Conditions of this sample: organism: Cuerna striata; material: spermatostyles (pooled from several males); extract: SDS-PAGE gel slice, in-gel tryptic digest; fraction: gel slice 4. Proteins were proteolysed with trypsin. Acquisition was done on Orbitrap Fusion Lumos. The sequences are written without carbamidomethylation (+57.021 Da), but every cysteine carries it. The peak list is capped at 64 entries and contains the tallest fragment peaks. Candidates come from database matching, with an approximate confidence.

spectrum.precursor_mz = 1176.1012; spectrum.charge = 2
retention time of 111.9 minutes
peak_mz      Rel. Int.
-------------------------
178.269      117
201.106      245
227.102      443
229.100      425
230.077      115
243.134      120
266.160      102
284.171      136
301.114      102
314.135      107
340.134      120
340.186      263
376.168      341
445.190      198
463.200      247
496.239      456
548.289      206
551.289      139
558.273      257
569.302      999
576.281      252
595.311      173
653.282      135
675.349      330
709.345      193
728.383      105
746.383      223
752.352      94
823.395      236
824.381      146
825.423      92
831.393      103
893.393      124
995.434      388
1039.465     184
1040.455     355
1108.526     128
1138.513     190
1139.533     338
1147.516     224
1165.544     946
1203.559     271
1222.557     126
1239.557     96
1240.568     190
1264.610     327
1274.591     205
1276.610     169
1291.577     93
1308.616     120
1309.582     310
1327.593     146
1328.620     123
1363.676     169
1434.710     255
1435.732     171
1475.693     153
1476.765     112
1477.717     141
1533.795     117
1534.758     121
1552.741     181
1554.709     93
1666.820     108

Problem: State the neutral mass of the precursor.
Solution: A neutral mass of 2350.188 Da follows from (m/z − 1.00728) × 2.

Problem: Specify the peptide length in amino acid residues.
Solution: Peptide length = 22 residues.

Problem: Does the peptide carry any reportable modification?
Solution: None.

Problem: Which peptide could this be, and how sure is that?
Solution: LEPMFSLVAVVGLGDNNVGYEK (very high)

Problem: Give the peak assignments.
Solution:
- b2, 243.134
- b3, 340.186
- PMF internal, 376.168
- PMFS internal, 463.200
- y4, 496.239
- PMFSL internal, 576.281
- y5, 595.311
- PMFSLV internal, 675.349
- y6, 709.345
- y7, 823.395
- y9, 995.434
- y10, 1108.526
- y11-H2O, 1147.516
- y11, 1165.544
- y12, 1264.610
- y13, 1363.676
- y14, 1434.710
- y15, 1533.795
Further peaks fit a co-eluting peptide: NDANPATHAFVTSPELVTALSIAGSLDFDPTSHK, 3+, precursor 1175.25. Ions: b2 230.077, y2 284.171, b3 301.114, y5 569.302, y7 831.393, y11 1203.559, y12 1274.591